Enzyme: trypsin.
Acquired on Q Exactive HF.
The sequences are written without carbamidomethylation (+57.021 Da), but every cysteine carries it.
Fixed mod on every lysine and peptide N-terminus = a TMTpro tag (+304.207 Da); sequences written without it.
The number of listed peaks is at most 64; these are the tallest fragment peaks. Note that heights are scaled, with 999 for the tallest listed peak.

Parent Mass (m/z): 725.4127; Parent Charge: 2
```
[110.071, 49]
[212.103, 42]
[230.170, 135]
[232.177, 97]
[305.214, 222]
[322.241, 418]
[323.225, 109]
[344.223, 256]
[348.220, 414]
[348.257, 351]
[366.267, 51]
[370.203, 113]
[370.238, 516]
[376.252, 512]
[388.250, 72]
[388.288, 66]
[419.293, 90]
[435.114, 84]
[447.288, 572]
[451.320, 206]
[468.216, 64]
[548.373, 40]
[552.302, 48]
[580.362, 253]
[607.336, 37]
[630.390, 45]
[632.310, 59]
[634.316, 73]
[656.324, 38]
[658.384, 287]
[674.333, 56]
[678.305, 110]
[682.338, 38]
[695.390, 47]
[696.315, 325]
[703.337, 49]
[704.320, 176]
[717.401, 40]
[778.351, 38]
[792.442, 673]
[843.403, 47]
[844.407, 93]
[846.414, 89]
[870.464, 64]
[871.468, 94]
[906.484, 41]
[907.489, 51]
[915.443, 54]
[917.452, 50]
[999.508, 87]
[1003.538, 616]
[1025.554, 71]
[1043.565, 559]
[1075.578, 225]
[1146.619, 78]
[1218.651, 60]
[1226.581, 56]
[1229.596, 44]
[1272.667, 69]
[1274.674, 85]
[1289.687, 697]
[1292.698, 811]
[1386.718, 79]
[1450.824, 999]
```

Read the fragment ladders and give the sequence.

Neutral precursor mass: 1448.811 Da, from m/z 725.4127 at charge 2+.

y series (read from the C-terminus; start 19.018, water plus a proton):
y1 451.320: +432.302 = K(+304.21)
y2 580.362: +129.042 = E
y3 695.390: +115.028 = D
y4 792.442: +97.052 = P
y5 906.484: +114.042 = N
y6 1003.538: +97.054 = P
From: last y ion; to: whole peptide (MH+); difference: 446.28 = a gap consistent with A + A, after taking off the terminal +304.21

Here is the b series, read from the N-terminus and starting from a proton (1.007):
b1 376.252: +375.245 = A with the terminal +304.21
b2 447.288: +71.036 = A
b4 658.384: +211.096 = a mass that would fit N + P
b6 870.464: +212.080 = a mass that would fit D + P
b7 999.508: +129.044 = E
MH+ less water exceeds the last b ion by 432.30, corresponding to K(+304.21)

Record: peptide AAPNPDEK, matched; mass 1448.812 Da, calculated.

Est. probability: 0.99
Assignments:
mz,ion
792.44,y(4)
1003.54,y(6)
447.29,b(2)
376.25,b(1)
348.26,a(1)
658.38,b(4)
580.36,y(2)
305.21,intact tag
451.32,y(1)
419.29,a(2)
999.51,b(7)
870.46,b(6)
695.39,y(3)
630.39,a(4)
906.48,y(5)